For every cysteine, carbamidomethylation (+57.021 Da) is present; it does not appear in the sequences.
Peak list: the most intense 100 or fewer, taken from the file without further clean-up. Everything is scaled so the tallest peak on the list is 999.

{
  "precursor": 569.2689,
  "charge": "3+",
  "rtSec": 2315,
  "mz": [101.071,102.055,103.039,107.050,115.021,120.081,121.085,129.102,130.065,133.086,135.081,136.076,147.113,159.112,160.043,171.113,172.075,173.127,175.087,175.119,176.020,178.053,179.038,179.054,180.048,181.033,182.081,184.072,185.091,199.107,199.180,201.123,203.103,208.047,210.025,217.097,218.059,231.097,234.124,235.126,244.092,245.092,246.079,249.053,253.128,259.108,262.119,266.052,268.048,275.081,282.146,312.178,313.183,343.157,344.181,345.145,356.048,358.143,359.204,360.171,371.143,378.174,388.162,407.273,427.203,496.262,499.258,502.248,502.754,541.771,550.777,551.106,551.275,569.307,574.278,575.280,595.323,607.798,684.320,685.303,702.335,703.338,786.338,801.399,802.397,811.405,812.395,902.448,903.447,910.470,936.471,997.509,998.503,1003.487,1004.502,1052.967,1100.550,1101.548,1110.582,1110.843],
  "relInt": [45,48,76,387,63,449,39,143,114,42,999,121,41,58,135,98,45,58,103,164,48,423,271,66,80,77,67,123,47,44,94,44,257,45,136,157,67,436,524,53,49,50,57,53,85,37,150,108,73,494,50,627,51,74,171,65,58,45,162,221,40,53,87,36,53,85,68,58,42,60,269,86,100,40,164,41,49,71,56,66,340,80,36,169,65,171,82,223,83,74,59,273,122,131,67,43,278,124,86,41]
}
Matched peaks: 175.12 = y1 +R | 312.18 = y2 +H | 427.20 = y3 +D | 574.28 = y4 +F | 702.34 = y5 +Q | 801.40 = y6 +V | 902.45 = y7 +T | 1003.49 = y8 +T | 502.25 = y8^2+ | 1100.55 = y9 +P | 550.78 = y9^2+ | 607.80 = y10^2+ +N | 262.12 = b2 +NF | 684.32 = y5-18 | 343.16 = y5-17^2+ | 541.77 = y9-18^2+ | 245.09 = b2-17 | 685.30 = b6-18 | 786.34 = b7-18 | 234.12 = a2 | 101.07 = imm(Q) | 102.06 = imm(E) | 120.08 = imm(F) | 121.09 = imm(F) isotope | 235.13 = a2 isotope | 313.18 = y2 isotope | 502.75 = y8^2+ isotope | 551.28 = y9^2+ isotope | 575.28 = y4 isotope | 703.34 = y5 isotope | 802.40 = y6 isotope | 903.45 = y7 isotope | 1101.55 = y9 isotope
What it could be:
1) NFTENPTTVQFDHR - near certain, 99%
PTMs: none
Molecular formula: C74H108N22O25
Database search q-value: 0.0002
Precursor neutral mass: 1704.785 Da
Order taken from the database: N1-F2, T3-E4

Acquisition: Digest: trypsin. Acquisition details: instrument Q Exactive, fragmentation HCD.